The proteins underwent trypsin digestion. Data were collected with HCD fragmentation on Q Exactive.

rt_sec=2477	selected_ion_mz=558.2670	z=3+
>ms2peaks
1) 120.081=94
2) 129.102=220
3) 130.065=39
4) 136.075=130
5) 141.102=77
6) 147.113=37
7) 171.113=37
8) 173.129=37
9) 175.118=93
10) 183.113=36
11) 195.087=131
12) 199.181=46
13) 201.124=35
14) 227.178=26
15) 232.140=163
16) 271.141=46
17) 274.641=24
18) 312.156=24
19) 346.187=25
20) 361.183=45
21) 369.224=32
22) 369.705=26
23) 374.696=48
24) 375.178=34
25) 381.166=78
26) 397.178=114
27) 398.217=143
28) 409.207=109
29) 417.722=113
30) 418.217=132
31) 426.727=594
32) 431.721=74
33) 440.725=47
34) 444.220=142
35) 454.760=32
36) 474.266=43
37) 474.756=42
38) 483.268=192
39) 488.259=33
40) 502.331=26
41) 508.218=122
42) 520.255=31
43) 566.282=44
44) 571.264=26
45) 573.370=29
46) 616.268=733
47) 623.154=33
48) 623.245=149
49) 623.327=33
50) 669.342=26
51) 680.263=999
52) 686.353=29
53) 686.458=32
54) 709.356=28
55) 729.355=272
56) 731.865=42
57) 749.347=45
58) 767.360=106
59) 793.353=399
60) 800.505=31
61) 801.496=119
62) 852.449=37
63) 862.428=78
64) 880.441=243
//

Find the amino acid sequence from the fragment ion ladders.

Precursor neutral mass is 1671.779 Da (m/z 558.2670, charge state 3+).

The y series is read from the C-terminus and starts from water plus a proton (19.018):
y1 175.118: +156.100 = R
y2 232.140: +57.022 = G
y3 361.183: +129.043 = E
y4 508.218: +147.035 = M(+15.99)
y5 623.245: +115.027 = D
y6 680.263: +57.018 = G
y7 793.353: +113.090 = L/I
Whole peptide (MH+) minus the last y ion: 879.43 = a stretch of undetermined residues

b ions, from the N-terminus, starting at a proton (1.007):
b2 195.087: +194.080 = a gap that may be G + H (this step gives no order)
b3 381.166: +186.079 = W
b ion 767.360: +386.194 = a stretch of undetermined residues
b ion 880.441: +113.081 = L/I

Result: (194.080 Da)W(386.194 Da)LLGDM[+15.9949]EGR, incomplete where a mass is shown. Each L may be isoleucine.

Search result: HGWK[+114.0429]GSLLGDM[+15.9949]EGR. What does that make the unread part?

- HG: calculated 194.080, observed 194.080
- K[+114.0429]GS: calculated 386.191, observed 386.194
Whole peptide: calculated 1671.779 Da, measured 1671.779.

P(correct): 99%
Labelled peaks: 171.11 is int(LG), 173.13 is int(SL-CO), 175.12 is y1, 183.11 is int(SL-H2O), 195.09 is b2, 201.12 is int(SL), 232.14 is y2, 312.16 is b4^2+, 361.18 is y3, 375.18 is b6-H2O^2+, 381.17 is b3, 397.18 is y7^2+, 431.72 is b7-H2O^2+, 440.73 is b7^2+, 444.22 is y4-CH4SO, 488.26 is b8-H2O^2+, 508.22 is y4, 616.27 is y6-CH4SO, 623.25 is y5, 680.26 is y6, 729.36 is y7-CH4SO, 749.35 is b6-H2O, 767.36 is b6, 793.35 is y7, 852.45 is a7, 862.43 is b7-H2O, 880.44 is b7